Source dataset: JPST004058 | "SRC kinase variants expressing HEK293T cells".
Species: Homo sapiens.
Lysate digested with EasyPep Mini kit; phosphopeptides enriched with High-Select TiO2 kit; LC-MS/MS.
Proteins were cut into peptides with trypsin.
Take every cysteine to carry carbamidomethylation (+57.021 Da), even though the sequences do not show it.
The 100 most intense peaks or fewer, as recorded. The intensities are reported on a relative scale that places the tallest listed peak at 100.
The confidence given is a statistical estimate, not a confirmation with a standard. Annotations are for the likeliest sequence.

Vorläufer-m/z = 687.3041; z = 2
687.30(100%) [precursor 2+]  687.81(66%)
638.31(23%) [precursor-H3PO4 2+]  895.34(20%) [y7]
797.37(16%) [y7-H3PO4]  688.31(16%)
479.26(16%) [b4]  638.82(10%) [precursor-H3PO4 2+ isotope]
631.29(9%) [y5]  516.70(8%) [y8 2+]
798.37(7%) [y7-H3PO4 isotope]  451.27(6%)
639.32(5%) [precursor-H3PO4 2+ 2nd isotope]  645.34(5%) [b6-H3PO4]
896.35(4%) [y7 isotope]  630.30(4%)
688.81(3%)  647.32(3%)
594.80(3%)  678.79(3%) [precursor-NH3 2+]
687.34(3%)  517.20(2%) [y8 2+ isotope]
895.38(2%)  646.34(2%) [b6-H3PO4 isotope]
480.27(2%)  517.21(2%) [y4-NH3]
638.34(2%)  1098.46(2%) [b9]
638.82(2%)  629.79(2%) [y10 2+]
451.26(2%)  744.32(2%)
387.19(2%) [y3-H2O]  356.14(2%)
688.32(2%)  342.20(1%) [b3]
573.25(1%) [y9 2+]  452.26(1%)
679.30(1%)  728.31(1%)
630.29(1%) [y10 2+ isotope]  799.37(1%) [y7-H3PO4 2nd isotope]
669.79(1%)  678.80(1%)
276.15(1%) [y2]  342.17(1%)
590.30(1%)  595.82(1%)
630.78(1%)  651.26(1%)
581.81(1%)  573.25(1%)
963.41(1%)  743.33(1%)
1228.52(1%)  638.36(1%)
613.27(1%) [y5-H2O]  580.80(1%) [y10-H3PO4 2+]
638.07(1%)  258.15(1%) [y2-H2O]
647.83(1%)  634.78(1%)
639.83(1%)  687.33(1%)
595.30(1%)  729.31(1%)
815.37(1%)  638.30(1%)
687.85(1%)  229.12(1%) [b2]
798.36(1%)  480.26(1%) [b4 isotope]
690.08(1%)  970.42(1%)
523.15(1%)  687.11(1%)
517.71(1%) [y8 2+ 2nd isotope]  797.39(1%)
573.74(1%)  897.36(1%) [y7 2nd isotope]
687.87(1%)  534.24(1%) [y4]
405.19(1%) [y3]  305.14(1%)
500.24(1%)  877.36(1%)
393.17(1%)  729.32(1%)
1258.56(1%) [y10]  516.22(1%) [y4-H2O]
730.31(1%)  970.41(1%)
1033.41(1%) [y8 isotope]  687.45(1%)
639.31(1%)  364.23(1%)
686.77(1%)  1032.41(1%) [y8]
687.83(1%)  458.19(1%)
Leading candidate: DLLHPS[+79.9663]PEEEK
Match probability: 0.99
Formula: C56H89N14O24P
Error: +1.8 ppm
Explained intensity: 60%
Backbone bonds with an ion: 8 of 10
Source protein: Small ribosomal subunit protein eS27 (RPS27, P42677)
Taxon: Homo sapiens
Order not fixed by the main ion series: P5-S6, E10-K11